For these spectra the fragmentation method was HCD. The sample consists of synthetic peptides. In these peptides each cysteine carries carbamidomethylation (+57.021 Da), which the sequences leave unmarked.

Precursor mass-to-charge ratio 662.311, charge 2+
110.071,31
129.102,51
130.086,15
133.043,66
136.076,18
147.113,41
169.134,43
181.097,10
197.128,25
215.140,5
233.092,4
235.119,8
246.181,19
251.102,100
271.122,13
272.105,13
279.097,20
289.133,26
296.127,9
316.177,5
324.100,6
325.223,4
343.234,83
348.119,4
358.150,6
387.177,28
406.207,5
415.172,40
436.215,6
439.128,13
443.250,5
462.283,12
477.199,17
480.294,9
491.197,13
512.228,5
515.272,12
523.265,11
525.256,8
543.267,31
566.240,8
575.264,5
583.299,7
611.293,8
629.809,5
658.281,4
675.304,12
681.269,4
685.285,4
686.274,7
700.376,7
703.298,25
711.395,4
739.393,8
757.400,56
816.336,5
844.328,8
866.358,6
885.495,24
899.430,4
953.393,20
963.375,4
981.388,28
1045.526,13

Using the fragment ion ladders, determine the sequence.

The precursor ion at m/z 662.311 carries charge 2+, so its neutral mass is 1322.607 Da.

Reading from the C-terminal end, the y series starts at water plus a proton (19.018):
y1 147.113: +128.095 = K
y2 246.181: +99.068 = V
y3 343.234: +97.053 = P
y4 480.294: +137.060 = H
y6 700.376: +220.082 = a mass that would fit G + Y
y7 757.400: +57.024 = G
y8 885.495: +128.095 = K
y9 1045.526: +160.031 = C(+57.02)
Last y -> MH+ (whole peptide): 278.09 = a mass that would fit D + Y, or M + M(+15.99)

From a start of one proton (1.007), the b ions read from the N-terminal end:
b2 279.097: +278.090 = a mass that would fit D + Y, or F + M, or M + M(+15.99)
b3 439.128: +160.031 = C(+57.02)
b(n) 681.269: +242.141 = a mass that would fit E + L/I, or K + N
b(n) 844.328: +163.059 = Y
b(n) 981.388: +137.060 = H
Spacing between the final b ion and MH+ minus water: 324.22 = a gap of unknown composition

Joining the ladders at b 681.269 and y 700.376: 57.02 = G

Partial sequence: [278.090 Da]CKGGYHPVK.

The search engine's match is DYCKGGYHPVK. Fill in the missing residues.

DY accounts for the 278.090 gap (calc. 278.090).
Its calculated mass is 1322.608 Da, and the precursor gives 1322.607.

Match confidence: 99%
Interpreted peaks: 147.113 (y1); 246.181 (y2); 343.234 (y3); 480.294 (y4); 700.376 (y6); 757.400 (y7); 885.495 (y8); 443.250 (y8^2); 1045.526 (y9); 523.265 (y9^2); 279.097 (b2); 439.128 (b3); 681.269 (b6); 844.328 (b7); 981.388 (b8); 491.197 (b8^2); 129.102 (y1-H2O); 130.086 (y1-NH3); 325.223 (y3-H2O); 462.283 (y4-H2O); 963.375 (b8-H2O); 251.102 (a2); 816.336 (a7); 953.393 (a8); 169.134 (internal-PV-CO); 197.128 (internal-PV); 235.119 (internal-HP); 289.133 (internal-CK); 324.100 (internal-YC); 358.150 (internal-GYH); 406.207 (internal-KGGY); 415.172 (internal-GGYH); 110.071 (H immonium); 133.043 (C(cam) immonium); 136.076 (Y immonium)